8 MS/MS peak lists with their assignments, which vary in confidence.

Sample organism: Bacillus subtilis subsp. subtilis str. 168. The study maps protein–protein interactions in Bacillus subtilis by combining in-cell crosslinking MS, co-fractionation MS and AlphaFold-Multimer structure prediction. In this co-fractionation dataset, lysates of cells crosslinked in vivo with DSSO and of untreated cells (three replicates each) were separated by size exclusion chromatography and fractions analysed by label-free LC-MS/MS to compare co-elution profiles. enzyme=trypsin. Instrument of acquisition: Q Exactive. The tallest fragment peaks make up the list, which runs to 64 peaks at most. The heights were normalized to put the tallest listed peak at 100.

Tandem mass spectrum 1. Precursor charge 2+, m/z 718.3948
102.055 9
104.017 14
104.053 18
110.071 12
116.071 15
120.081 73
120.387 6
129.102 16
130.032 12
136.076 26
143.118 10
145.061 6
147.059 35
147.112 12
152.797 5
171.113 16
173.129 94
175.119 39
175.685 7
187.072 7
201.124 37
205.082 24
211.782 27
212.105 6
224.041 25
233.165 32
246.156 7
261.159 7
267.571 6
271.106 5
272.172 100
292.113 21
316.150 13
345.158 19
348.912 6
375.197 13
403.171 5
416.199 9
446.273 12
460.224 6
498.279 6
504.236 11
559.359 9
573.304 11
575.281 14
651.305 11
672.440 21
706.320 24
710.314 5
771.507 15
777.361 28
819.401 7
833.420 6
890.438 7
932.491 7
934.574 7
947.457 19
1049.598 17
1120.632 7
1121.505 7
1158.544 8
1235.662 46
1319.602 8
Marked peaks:
  246.156 y2 +GR[Methyl]
  446.273 y4 +TV
  559.359 y5 +I
  672.440 y6 +L
  771.507 y7 +V
  934.574 y8 +Y
  1049.598 y9 +D
  1120.632 y10 +A
  1235.662 y11 +D
  201.124 b2 +TV
  316.150 b3 +D
  173.129 a2
  136.076 Imm-Y
Peptide candidates:
1. TVDADYVLITVGR[Methyl]	75%
Observed mass: 1434.775 Da

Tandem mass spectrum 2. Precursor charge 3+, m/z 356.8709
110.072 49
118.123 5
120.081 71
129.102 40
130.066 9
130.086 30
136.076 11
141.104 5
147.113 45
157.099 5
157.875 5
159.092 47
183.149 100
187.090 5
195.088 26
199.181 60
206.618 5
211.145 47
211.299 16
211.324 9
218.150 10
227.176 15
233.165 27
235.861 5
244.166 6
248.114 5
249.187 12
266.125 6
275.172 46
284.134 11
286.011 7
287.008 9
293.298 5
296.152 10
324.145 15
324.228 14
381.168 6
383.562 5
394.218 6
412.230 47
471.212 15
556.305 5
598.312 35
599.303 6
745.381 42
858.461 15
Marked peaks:
  147.113 y1 +K
  218.150 y2 +A
  275.172 y3 +G
  412.230 y4 +H
  206.618 y4++
  598.312 y5 +W
  745.381 y6 +F
  858.461 y7 +L
  211.145 b2 +PL
  324.228 b3 +L
  129.102 y1-H2O
  130.086 y1-NH3
  394.218 y4-H2O
  183.149 a2
  195.088 HG internal
  199.181 LL-CO internal
  227.176 LL internal
  266.125 HGA internal
  296.152 WH-CO internal
  324.145 WH internal
  381.168 WHG internal
  471.212 FWH internal
  110.072 Imm-H
  120.081 Imm-F
  159.092 Imm-W
Peptide candidates:
1. PLLFWHGAK	99%
Intensity explained: 82%; Backbone bonds with an ion: 7 of 8; Species: Bacillus subtilis; Observed mass: 1067.591 Da

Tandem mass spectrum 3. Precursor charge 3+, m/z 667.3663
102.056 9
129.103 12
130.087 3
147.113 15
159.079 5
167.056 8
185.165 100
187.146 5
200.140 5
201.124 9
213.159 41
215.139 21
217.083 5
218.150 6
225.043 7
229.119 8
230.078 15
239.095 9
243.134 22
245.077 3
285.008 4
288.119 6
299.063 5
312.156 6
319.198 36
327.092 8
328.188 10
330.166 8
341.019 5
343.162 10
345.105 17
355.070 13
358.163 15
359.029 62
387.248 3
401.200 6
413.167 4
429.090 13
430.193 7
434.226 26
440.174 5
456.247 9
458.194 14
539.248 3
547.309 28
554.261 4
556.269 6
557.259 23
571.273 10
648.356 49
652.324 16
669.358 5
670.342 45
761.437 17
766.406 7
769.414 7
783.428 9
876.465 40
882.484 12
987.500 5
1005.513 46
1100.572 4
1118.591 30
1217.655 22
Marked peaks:
  147.113 y1 +K
  218.150 y2 +A
  319.198 y3 +T
  434.226 y4 +D
  547.309 y5 +L
  648.356 y6 +T
  761.437 y7 +L
  876.465 y8 +D
  1005.513 y9 +E
  1118.591 y10 +L
  1217.655 y11 +V
  213.159 b2 +VI
  328.188 b3 +D
  557.259 b5 +NN[Deamidated]
  670.342 b6 +I
  783.428 b7 +I
  882.484 b8 +V
  129.103 y1-H2O
  130.087 y1-NH3
  200.140 y2-H2O
  201.124 y2-NH3
  987.500 y9-H2O
  1100.572 y10-H2O
  539.248 b5-H2O
  652.324 b6-H2O
  766.406 b7-NH3
  185.165 a2
  187.146 LT-CO internal
  215.139 LT internal
  217.083 DT internal
  229.119 ID internal
  230.078 DN internal
  243.134 LE internal
  245.077 ED internal
  288.119 DTA internal
  312.156 DLT-H2O internal
  330.166 DLT internal
  343.162 IDN internal
  345.105 DNN[Deamidated] internal
  358.163 LED internal
  401.200 LDTA internal
  456.247 NN[Deamidated]II internal
  102.056 Imm-E
Peptide candidates:
1. VIDNN[Deamidated]IIVLEDLTLDTAK	60%
2. VIDN[Deamidated]NIIVLEDLTLDTAK	40%
These differ only in where the modification sits.
Species: Bacillus subtilis; Observed mass: 1999.077 Da

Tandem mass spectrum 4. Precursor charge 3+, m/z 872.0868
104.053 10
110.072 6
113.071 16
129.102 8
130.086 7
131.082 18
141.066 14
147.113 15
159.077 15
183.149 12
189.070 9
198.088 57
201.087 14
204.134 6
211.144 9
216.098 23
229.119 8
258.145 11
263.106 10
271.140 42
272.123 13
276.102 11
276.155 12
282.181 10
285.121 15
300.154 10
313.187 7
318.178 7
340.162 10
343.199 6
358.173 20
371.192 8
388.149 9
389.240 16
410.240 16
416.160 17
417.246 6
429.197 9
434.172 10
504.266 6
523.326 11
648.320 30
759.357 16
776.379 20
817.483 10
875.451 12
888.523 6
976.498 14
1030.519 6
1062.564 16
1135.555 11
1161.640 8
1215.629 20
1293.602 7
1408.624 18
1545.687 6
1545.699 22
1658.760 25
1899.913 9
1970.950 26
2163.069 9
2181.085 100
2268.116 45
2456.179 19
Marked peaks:
  147.113 y1 +K
  276.155 y2 +E
  389.240 y3 +I
  504.266 y4 +D
  648.320 y6 +GS
  776.379 y7 +Q
  875.451 y8 +V
  976.498 y9 +T
  1293.602 y12 +N[Ammonia-loss]GY
  1408.624 y13 +D
  1545.687 y14 +H
  1658.760 y15 +L
  1899.913 y17 +QI
  1970.950 y18 +A
  2181.085 y20 +PL
  2268.116 y21 +S
  2456.179 y23 +GM
  159.077 b2 +GT
  216.098 b3 +G
  434.172 b5 +MS
  129.102 y1-H2O
  130.086 y1-NH3
  258.145 y2-H2O
  759.357 y7-NH3
  2163.069 y20-H2O
  141.066 b2-H2O
  198.088 b3-H2O
  416.160 b5-H2O
  131.082 a2
  183.149 PL-CO internal
  189.070 GM internal
  211.144 PL internal
  229.119 DI internal
  276.102 GMS internal
  282.181 PLA internal
  313.187 LAQ internal
  388.149 QGSD internal
  410.240 PLAQ internal
  523.326 PLAQI internal
  104.053 Imm-M
  110.072 Imm-H
Peptide candidates:
1. GTGMSPLAQILHDN[Ammonia-loss]GYTVQGSDIEK	70%
Observed mass: 2613.239 Da

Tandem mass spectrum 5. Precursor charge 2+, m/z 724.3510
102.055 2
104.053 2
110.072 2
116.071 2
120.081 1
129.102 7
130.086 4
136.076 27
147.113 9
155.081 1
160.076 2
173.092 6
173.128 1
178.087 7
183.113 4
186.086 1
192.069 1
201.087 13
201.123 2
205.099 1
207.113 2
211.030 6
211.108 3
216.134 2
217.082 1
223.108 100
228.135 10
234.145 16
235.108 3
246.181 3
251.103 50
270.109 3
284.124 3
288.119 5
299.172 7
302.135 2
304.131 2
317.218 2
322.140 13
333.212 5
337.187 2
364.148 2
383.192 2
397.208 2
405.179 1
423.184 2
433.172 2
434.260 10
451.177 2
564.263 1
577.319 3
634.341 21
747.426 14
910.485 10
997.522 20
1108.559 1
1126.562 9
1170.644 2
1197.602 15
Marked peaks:
  147.113 y1 +K
  234.145 y2 +S
  333.212 y3 +V
  434.260 y4 +T
  577.319 y5 +E[Methyl]
  634.341 y6 +G
  747.426 y7 +L
  910.485 y8 +Y
  997.522 y9 +S
  1126.562 y10 +E
  1197.602 y11 +A
  251.103 b2 +SY
  322.140 b3 +A
  451.177 b4 +E
  129.102 y1-H2O
  130.086 y1-NH3
  216.134 y2-H2O
  1108.559 y10-H2O
  304.131 b3-H2O
  433.172 b4-H2O
  223.108 a2
  173.092 AE-CO internal
  173.128 TV-CO internal
  183.113 TV-H2O internal
  201.087 AE internal
  201.123 TV internal
  207.113 YA-CO internal
  217.082 ES internal
  235.108 YA internal
  270.109 AES-H2O internal
  284.124 GE[Methyl]T-H2O internal
  288.119 AES internal
  302.135 GE[Methyl]T internal
  364.148 YAE internal
  102.055 Imm-E
  136.076 Imm-Y
Peptide candidates:
1. SYAESYLGE[Methyl]TVSK	90%
Intensity explained: 86%; Backbone bonds with an ion: 11 of 12; Species: Bacillus subtilis; Observed mass: 1446.687 Da

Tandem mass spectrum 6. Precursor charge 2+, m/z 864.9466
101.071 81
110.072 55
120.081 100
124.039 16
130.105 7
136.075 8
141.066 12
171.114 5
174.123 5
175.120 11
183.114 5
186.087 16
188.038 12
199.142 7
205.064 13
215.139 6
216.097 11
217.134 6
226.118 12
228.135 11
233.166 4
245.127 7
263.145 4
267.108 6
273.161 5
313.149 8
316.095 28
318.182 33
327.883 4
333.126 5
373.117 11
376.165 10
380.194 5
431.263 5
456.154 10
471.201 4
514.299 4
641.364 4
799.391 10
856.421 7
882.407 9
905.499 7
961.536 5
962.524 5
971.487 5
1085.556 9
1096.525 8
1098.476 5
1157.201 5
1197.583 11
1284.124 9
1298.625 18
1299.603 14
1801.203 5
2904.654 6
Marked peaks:
  882.407 y7
  1096.525 y9 +TL
  1197.583 y10 +T
  1298.625 y11 +T
  171.114 b2 +LG
  318.182 b3 +F
  431.263 b4 +I
  799.391 y14-H2O++
  514.299 b5-H2O
  856.421 parent-NH3++
  101.071 Imm-Q
  120.081 Imm-F
Peptide candidates:
1. LGFITTTLE[Methyl]FAMQDK	25%
2. LGFITTTLEFAMQD[Methyl]K	10%
These differ only in where the modification sits.
Observed mass: 1727.879 Da

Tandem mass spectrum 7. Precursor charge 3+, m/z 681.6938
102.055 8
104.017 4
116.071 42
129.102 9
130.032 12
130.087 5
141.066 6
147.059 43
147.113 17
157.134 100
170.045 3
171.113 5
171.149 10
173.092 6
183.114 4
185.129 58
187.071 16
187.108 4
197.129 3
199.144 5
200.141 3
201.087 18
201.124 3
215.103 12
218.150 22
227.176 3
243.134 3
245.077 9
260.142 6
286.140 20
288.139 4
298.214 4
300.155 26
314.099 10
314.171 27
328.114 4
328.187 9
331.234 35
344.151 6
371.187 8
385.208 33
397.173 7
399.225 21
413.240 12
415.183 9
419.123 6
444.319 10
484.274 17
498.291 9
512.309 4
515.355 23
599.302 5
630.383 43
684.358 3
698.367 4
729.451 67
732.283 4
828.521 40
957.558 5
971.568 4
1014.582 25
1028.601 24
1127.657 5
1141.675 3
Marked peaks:
  147.113 y1 +K
  218.150 y2 +A
  331.234 y3 +L
  444.319 y4 +I
  515.355 y5 +A
  630.383 y6 +D
  729.451 y7 +V
  828.521 y8 +V
  957.558 y9 +E
  1014.582 y10 +G
  1127.657 y11 +L
  185.129 b2 +AI
  314.171 b3 +E
  385.208 b4 +A
  484.274 b5 +V
  599.302 b6 +D
  129.102 y1-H2O
  130.087 y1-NH3
  200.141 y2-H2O
  201.124 y2-NH3
  157.134 a2
  171.113 AV internal
  171.149 VV-CO internal
  173.092 EA-CO internal
  187.071 GE internal
  187.108 VD-CO internal
  199.144 VV internal
  201.087 EA internal
  215.103 VD internal
  227.176 IL internal
  243.134 IE internal
  260.142 C[+71.0371]L-CO internal
  286.140 AVD internal
  288.139 C[+71.0371]L internal
  298.214 AIL internal
  300.155 EAV internal
  328.187 EVV internal
  399.225 LGEV internal
  413.240 IEAV internal
  415.183 EAVD internal
  102.055 Imm-E
Peptide candidates:
1. AIEAVDE[+14.0157]C[+71.0371]LGEVVDAILAK	30%
Observed mass: 2042.060 Da

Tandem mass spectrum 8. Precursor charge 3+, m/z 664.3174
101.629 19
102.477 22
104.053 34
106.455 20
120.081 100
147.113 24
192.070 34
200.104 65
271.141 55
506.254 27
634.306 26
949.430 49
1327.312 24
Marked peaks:
  147.113 y1 +K
  506.254 y4 +E[Methyl]DT
  634.306 y5 +Q
  200.104 b2 +AQ
  271.141 b3 +A
  104.053 Imm-M
Peptide candidates:
1. AQAVAGVMGGAESEVQE[Methyl]DTK	25%
2. AQAVAGVMGGAESEVQED[Methyl]TK	10%
These differ only in where the modification sits.
Observed mass: 1989.930 Da